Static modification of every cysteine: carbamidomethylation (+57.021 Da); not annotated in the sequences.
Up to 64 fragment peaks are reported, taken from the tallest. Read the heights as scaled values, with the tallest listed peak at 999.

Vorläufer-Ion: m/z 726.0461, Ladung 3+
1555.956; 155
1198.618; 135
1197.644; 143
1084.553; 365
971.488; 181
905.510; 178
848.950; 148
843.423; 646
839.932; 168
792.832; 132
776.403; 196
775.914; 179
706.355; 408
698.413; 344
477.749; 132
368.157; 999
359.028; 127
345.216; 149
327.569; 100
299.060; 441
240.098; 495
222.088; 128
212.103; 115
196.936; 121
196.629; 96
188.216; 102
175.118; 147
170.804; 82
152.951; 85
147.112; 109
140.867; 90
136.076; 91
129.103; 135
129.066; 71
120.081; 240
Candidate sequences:
1. (-17.03)-QQQLQQEILLQHFQQQR: 0.99
Monoisotopic mass: 2175.1185 Da
Mass error: -0.9 ppm
Intensity explained: 57%
Bond coverage: 8 of 16
Neutral mass: 2175.116 Da
Peak assignments: 368.157 is b3; 843.423 is y6; 240.098 is b2; 706.355 is y5; 1084.553 is y8; 120.081 is F immonium; 971.488 is y7; 775.914 is y12-NH3^2; 839.932 is y13-NH3^2; 175.118 is y1; 1197.644 is y9; 222.088 is b2-H2O; 212.103 is a2

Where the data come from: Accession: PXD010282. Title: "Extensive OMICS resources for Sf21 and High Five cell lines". Species in the dataset: Spodoptera frugiperda and Trichoplusia ni. Recorded for this sample: strain: High Five; material: cells; extract: tryptic peptides, high pH reversed-phase prefractionated; method: MaxQuant Andromeda peak list, HCD FTMS. Peptides were generated by digestion with trypsin. Peaks come from MaxQuant's processed lists, in which most multiply charged fragments are given as 1+.